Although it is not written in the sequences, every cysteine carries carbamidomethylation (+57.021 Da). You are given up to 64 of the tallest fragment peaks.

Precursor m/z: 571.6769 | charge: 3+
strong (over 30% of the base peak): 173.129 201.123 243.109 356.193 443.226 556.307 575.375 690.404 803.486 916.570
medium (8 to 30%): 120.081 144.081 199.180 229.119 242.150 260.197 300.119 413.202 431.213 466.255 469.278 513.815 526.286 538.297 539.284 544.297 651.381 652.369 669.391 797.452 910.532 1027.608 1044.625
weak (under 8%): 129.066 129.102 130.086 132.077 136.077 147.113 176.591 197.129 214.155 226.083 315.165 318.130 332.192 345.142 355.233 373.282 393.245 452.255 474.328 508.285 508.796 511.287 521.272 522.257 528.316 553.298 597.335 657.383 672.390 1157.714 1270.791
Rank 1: SINQLLQIIDTTLLK
Probability correct: 99%
Chemical formula: C77H137N19O24
Matched intensity: 81%
Bonds covered: 13 of 14
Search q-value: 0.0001
Source protein: CNH domain-containing protein (PSYICH_LOCUS11107, A0A9P0CYL0)
Location: 444-458
Protein's organism: Psylliodes chrysocephalus
Measured neutral mass: 1712.009 Da
Fragment assignments: y1-H2O = 129.102; y1-NH3 = 130.086; y1 = 147.113; a2 = 173.129; b2 = 201.123; internal QL-CO = 214.155; internal ID = 229.119; internal QL = 242.150; internal NQ = 243.109; y2 = 260.197; internal DTT-H2O = 300.119; b3 = 315.165; internal DTT = 318.130; internal QLL = 355.233; internal INQ = 356.193; y3 = 373.282; y7-H2O^2 = 393.245; internal IDTT = 431.213; b4 = 443.226; internal INQL = 469.278; y4 = 474.328; y9-H2O^2 = 513.815; a5 = 528.316; b5-H2O = 538.297; b5-NH3 = 539.284; b5 = 556.307; y5 = 575.375; b6-H2O = 651.381; b6-NH3 = 652.369; b6 = 669.391; y6-H2O = 672.390; y6 = 690.404; b7 = 797.452; y7 = 803.486; b8 = 910.532; y8 = 916.570; y9-NH3 = 1027.608; y9 = 1044.625; y10 = 1157.714; y11 = 1270.791

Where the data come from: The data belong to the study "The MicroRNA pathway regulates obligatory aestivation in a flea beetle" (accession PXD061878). Biological source: Psylliodes chrysocephalus. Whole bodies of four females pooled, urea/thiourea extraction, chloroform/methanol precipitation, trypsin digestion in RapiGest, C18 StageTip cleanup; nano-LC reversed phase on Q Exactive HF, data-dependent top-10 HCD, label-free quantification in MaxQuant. Experimental condition: material: whole body, adult females (pool of 4). Digest: trypsin. The peptide ions were fragmented by HCD.